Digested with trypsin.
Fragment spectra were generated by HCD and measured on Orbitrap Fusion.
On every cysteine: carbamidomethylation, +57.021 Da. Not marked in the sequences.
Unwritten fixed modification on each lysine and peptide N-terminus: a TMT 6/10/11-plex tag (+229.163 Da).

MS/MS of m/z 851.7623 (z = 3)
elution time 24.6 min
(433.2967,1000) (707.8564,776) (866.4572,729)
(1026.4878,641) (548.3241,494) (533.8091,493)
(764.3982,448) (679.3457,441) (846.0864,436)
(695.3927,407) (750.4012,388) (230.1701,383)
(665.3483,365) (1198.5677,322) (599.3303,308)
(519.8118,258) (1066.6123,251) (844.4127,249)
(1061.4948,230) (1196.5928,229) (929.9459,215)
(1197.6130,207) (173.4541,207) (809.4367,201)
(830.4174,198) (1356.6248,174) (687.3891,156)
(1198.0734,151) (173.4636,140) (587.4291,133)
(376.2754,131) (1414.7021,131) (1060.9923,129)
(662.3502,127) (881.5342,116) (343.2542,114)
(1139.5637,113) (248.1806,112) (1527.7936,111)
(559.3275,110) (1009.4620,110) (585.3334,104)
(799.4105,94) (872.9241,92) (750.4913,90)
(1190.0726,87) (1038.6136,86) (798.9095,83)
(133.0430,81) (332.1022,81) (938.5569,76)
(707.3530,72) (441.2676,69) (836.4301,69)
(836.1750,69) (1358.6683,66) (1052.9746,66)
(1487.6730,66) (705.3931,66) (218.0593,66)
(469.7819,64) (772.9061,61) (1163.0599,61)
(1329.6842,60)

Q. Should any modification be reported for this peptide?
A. Negative.

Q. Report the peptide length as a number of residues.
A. Length: 16 residues.

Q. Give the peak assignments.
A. 133.0430 imm C(cam), 218.0593 internal-CG, 230.1701 cleaved tag, 332.1022 internal-CGN, 376.2754 y1, 433.2967 y2, 441.2676 b3++, 469.7819 b4++, 533.8091 b5++, 548.3241 y3, 587.4291 b1, 599.3303 b6++, 679.3457 b7++, 695.3927 y4, 707.8564 b8++, 750.4913 b2, 764.3982 b9++, 809.4367 y5, 844.4127 b10++, 846.0864 precursor-NH3+++, 866.4572 y6, 872.9241 b11++, 881.5342 b3, 929.9459 b12++, 938.5569 b4, 1009.4620 y7-NH3, 1026.4878 y7, 1038.6136 a5, 1060.9923 b14++, 1061.4948 b14++ isotope, 1066.6123 b5, 1139.5637 y8, 1196.5928 y9, 1356.6248 y10, 1414.7021 b8, 1487.6730 y11, 1527.7936 b9

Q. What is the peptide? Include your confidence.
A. KYMGQMCGLCGNFDGK, probability 99%